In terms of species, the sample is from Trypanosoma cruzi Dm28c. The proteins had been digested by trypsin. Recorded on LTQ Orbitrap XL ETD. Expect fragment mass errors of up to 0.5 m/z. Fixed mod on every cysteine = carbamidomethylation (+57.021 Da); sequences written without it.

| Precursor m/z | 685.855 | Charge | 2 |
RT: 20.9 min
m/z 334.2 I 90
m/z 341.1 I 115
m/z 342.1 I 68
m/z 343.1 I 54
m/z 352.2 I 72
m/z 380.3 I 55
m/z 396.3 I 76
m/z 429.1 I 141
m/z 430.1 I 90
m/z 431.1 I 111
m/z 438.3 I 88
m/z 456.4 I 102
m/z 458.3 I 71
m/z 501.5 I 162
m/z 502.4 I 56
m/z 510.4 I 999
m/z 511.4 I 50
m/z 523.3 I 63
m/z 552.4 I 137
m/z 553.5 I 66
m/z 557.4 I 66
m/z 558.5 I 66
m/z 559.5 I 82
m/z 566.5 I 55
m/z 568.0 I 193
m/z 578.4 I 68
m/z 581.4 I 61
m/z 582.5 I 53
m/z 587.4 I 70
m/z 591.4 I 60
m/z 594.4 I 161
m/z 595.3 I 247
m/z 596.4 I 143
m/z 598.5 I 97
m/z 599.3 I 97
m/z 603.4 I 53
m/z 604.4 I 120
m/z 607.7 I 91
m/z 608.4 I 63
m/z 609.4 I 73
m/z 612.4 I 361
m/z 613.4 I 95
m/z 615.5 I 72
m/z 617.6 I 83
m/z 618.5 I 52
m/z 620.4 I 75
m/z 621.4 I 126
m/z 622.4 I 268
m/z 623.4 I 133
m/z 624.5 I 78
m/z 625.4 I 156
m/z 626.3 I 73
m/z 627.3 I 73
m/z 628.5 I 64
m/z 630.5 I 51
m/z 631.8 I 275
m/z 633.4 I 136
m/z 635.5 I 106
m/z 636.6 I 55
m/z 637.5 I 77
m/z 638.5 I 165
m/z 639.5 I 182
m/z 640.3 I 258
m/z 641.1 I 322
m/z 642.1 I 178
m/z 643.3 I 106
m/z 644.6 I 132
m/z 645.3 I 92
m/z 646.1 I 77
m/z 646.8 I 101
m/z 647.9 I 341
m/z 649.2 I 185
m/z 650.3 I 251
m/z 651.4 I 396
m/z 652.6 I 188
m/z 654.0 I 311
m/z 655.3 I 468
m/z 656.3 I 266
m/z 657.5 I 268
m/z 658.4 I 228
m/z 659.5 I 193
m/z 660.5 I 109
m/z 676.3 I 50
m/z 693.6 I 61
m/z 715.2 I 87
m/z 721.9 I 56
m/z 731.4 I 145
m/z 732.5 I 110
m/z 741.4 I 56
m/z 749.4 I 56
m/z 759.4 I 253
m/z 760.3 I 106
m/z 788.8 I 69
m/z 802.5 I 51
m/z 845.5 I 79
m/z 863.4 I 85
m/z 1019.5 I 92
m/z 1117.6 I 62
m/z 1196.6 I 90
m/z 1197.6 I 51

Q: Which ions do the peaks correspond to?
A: 612.4 (y5+), 749.4 (y6+ +H), 1019.5 (y10+), 510.4 (y10++), 568.0 (y11++ +D), 617.6 (y12++ +V), 352.2 (b3+ +HVD), 523.3 (b6+ +GGG), 622.4 (b7+ +V), 759.4 (b8+ +H), 1196.6 (b12+), 595.3 (y5-NH3+), 1117.6 (y11-NH3+), 334.2 (b3-H2O+), 604.4 (b7-H2O+), 741.4 (b8-H2O+), 438.3 (a5+), 594.4 (y5-H2O+ or a7+), 731.4 (y6-H2O+ or a8+), 613.4 (y5+ M+1), 623.4 (b7+ M+1), 760.3 (b8+ M+1), 1197.6 (b12+ M+1)

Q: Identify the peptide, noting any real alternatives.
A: HVDGGGVHPPSRR
Confidence in the match: 99%

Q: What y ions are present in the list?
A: y5, y6, y10, y11 and y12.

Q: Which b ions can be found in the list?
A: b3, b6, b7, b8 and b12.

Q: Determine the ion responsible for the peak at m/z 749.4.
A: Ion y6+ is the peak at m/z 749.4: the last 6 residues (HPPSRR), charge 1+.